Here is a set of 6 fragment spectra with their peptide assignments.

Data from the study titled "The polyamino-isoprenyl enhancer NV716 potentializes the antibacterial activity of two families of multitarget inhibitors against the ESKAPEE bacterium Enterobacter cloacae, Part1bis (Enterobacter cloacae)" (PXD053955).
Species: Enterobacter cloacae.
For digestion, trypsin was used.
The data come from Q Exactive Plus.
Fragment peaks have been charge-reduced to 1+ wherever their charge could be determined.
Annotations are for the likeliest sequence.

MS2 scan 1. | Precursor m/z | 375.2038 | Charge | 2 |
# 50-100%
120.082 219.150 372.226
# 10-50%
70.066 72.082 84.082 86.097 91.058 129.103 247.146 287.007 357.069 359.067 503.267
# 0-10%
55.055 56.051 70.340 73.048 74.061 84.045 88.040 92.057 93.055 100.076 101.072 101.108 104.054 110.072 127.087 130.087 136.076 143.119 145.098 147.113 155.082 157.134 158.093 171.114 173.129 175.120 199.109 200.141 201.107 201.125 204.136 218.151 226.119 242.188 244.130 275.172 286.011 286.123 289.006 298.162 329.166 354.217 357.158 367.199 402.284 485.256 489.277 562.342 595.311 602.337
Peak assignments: 70.066 (imm. P), 72.082 (imm. V), 84.082 (imm. K-17), 101.108 (imm. K), 104.054 (imm. M), 120.082 (imm. F), 127.087 (int(PG-28)), 129.103 (y1-18), 130.087 (y1-17), 147.113 (y1), 155.082 (int(PG)), 200.141 (y2-18), 201.125 (y2-17), 218.151 (y2), 219.150 (a2), 226.119 (int(PGA)), 247.146 (b2), 275.172 (y3), 286.123 (int(MPG)), 354.217 (y4-18), 357.158 (int(MPGA)), 372.226 (y4), 503.267 (y5), 602.337 (y6)
Candidate sequences:
1) FVMPGAK 0.98
Modifications: none | Backbone bonds with an ion: 6 of 6 | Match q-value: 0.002 | Stretches of unproven order: none

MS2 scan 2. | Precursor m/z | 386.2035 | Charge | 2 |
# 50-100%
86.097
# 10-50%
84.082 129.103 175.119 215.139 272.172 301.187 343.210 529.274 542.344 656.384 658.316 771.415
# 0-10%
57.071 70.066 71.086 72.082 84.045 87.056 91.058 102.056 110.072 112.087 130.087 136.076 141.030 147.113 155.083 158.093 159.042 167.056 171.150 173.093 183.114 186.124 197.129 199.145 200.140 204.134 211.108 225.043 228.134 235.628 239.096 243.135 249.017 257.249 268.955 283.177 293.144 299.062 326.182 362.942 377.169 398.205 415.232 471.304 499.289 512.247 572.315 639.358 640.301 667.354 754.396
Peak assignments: 70.066 (imm. P), 84.045 (imm. E-18), 84.082 (imm. K-17), 86.097 (imm. L/I), 87.056 (imm. N), 102.056 (imm. E), 129.103 (y1-18), 130.087 (y1-17), 147.113 (y1), 155.083 (int(PG)), 186.124 (y2-18), 204.134 (y2), 215.139 (a2), 243.135 (b2), 283.177 (y3-18), 301.187 (y3), 398.205 (y4-17), 415.232 (y4), 512.247 (y5-17), 529.274 (y5), 640.301 (y6-18), 658.316 (y6)
Candidate sequences:
1) LENNPGK 0.98
Modifications: none | Backbone bonds with an ion: 6 of 6 | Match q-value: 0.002 | Stretches of unproven order: none

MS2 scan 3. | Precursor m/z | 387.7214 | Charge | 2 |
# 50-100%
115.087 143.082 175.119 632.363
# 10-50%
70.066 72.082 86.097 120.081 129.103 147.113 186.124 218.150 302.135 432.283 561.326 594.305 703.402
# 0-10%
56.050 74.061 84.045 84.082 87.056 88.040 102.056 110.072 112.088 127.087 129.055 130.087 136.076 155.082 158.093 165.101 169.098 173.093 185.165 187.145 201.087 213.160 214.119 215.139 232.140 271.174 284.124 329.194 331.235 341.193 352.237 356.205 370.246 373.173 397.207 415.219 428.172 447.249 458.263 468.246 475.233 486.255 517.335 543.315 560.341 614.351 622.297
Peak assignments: 74.061 (imm. T), 84.045 (imm. E-18), 84.082 (imm. K-17), 86.097 (imm. L/I), 102.056 (imm. E), 115.087 (a2), 129.103 (y1-18), 130.087 (y1-17), 143.082 (b2), 147.113 (y1), 173.093 (int(AE-28)), 186.124 (a3), 187.145 (int(TL-28)), 201.087 (int(AE)), 214.119 (b3), 215.139 (int(TL)), 218.150 (y2), 284.124 (int(AET-18)), 302.135 (int(AET)), 331.235 (y3), 373.173 (int(AAET)), 415.219 (int(AETL)), 432.283 (y4), 543.315 (y5-18), 561.326 (y5), 614.351 (y6-18), 632.363 (y6), 703.402 (y7)
Candidate sequences:
1) AAAETLAK 0.98
Modifications: none | Backbone bonds with an ion: 7 of 7 | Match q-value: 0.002 | Source protein: Glutamine ABC transporter ATP-binding protein GlnQ (glnQ, A0A145S265) | Stretches of unproven order: none

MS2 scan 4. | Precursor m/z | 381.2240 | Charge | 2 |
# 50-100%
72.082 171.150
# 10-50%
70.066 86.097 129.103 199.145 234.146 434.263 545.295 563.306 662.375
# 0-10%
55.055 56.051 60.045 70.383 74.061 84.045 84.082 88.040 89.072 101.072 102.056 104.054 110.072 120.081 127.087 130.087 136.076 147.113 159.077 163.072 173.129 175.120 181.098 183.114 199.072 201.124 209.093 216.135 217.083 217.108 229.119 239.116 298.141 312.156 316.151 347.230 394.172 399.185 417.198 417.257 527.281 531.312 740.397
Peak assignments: 60.045 (imm. S), 72.082 (imm. V), 84.045 (imm. E-18), 84.082 (imm. K-17), 86.097 (imm. L/I), 102.056 (imm. E), 129.103 (y1-18), 130.087 (y1-17), 147.113 (y1), 171.150 (a2), 173.129 (int(SL-28)), 183.114 (int(SL-18)), 199.072 (int(ES-18)), 199.145 (b2), 201.124 (int(SL)), 216.135 (y2-18), 217.083 (int(ES)), 229.119 (int(VE)), 234.146 (y2), 298.141 (int(VES-18)), 316.151 (int(VES)), 347.230 (y3), 417.198 (int(ESLS)), 434.263 (y4), 545.295 (y5-18), 563.306 (y5), 662.375 (y6)
Candidate sequences:
1) VVESLSK 0.98
Modifications: none | Backbone bonds with an ion: 6 of 6 | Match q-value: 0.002 | Stretches of unproven order: none

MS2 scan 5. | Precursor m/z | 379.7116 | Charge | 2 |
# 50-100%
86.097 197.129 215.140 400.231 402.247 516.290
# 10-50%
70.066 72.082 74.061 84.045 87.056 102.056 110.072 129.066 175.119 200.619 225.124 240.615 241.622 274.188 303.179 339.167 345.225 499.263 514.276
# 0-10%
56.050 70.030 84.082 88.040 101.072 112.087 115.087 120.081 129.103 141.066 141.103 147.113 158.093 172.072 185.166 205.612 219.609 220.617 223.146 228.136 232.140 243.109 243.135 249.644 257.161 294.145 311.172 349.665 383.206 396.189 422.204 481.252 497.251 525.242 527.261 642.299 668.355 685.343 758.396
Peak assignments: 72.082 (imm. V), 84.045 (imm. E-18), 86.097 (imm. L/I), 87.056 (imm. N), 101.072 (int(GA-28)), 102.056 (a1), 112.087 (imm. R-17), 129.066 (int(GA)), 158.093 (y1-17), 172.072 (int(NG)), 175.119 (y1), 215.140 (a2), 225.124 (b2-18), 228.136 (int(LN)), 243.109 (int(NGA)), 243.135 (b2), 257.161 (y2-17), 274.188 (y2), 339.167 (b3-18), 345.225 (y3), 396.189 (b4-18), 402.247 (y4), 499.263 (y5-17), 516.290 (y5)
Candidate sequences:
1) ELNGAVR 0.95
Modifications: none | Backbone bonds with an ion: 5 of 6 | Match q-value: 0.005 | Stretches of unproven order: E1-L2

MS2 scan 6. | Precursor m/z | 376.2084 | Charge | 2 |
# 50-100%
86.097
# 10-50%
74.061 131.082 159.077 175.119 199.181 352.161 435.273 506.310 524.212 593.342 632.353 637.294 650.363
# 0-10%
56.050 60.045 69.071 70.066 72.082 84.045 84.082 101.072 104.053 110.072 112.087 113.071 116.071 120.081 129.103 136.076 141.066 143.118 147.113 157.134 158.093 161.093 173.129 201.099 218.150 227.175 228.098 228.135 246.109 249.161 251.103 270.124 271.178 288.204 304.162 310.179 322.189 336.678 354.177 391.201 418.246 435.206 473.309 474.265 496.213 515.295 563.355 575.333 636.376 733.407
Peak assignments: 60.045 (imm. S), 74.061 (a1), 86.097 (imm. L/I), 112.087 (imm. R-17), 120.081 (imm. F), 131.082 (a2), 141.066 (b2-18), 158.093 (y1-17), 159.077 (b2), 175.119 (y1), 228.098 (b3-18), 246.109 (b3), 271.178 (y2-17), 288.204 (y2), 418.246 (y3-17), 435.273 (y3), 506.310 (y4), 575.333 (y5-18), 593.342 (y5), 632.353 (y6-18), 650.363 (y6)
Candidate sequences:
1) TGSAFLR 0.95
Modifications: none | Backbone bonds with an ion: 6 of 6 | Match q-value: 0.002 | Source protein: Ubiquinone biosynthesis accessory factor UbiJ (ubiJ, A0A7H8UAD1) | Stretches of unproven order: none